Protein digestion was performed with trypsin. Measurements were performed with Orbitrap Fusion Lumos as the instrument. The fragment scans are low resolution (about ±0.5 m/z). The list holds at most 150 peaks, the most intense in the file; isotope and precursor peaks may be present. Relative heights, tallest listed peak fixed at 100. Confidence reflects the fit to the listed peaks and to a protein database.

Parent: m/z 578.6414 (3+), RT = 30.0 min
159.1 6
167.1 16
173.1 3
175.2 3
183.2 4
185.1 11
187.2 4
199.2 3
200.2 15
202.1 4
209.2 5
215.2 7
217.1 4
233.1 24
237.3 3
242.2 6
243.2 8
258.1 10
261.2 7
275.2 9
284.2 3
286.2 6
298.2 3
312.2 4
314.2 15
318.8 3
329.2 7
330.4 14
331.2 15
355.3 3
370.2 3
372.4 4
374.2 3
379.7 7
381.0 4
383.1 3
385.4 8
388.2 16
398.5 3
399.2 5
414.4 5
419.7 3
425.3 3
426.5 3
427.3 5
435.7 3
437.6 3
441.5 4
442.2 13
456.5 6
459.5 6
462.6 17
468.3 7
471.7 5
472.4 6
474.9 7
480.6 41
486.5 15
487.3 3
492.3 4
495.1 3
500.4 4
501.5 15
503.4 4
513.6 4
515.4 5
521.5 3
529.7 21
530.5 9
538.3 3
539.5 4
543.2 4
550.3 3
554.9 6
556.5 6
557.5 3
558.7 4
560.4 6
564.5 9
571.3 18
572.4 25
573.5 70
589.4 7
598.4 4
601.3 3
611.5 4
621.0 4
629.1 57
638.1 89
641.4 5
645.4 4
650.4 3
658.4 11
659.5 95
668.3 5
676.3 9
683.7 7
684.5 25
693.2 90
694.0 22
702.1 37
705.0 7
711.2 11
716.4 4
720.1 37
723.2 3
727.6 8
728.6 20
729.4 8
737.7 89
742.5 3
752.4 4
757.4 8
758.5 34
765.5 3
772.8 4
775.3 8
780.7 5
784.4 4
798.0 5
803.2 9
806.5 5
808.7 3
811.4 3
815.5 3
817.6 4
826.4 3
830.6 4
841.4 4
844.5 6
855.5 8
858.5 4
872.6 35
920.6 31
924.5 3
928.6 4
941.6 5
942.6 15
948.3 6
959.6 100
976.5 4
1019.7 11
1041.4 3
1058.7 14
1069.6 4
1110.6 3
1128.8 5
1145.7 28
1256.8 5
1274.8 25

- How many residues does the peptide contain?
  Length: 16 residues.

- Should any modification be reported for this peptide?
  No, none.

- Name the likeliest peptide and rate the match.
  EMAQESVSNVSAIIKK
Confidence: 99%

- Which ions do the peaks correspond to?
  * 275.2 = y2
* 388.2 = y3
* 501.5 = y4
* 572.4 = y5
* 659.5 = y6
* 330.4 = y6(2+)
* 758.5 = y7
* 872.6 = y8
* 959.6 = y9
* 480.6 = y9(2+)
* 1058.7 = y10
* 1145.7 = y11
* 573.5 = y11(2+)
* 1274.8 = y12
* 638.1 = y12(2+)
* 702.1 = y13(2+)
* 737.7 = y14(2+)
* 803.2 = y15(2+)
* 261.2 = b2
* 676.3 = b6
* 775.3 = b7
* 641.4 = y6-H2O
* 855.5 = y8-NH3
* 564.5 = y11-H2O(2+)
* 629.1 = y12-H2O(2+)
* 728.6 = y14-H2O(2+)
* 243.2 = b2-H2O
* 314.2 = b3-H2O
* 442.2 = b4-H2O
* 571.3 = b5-H2O
* 233.1 = a2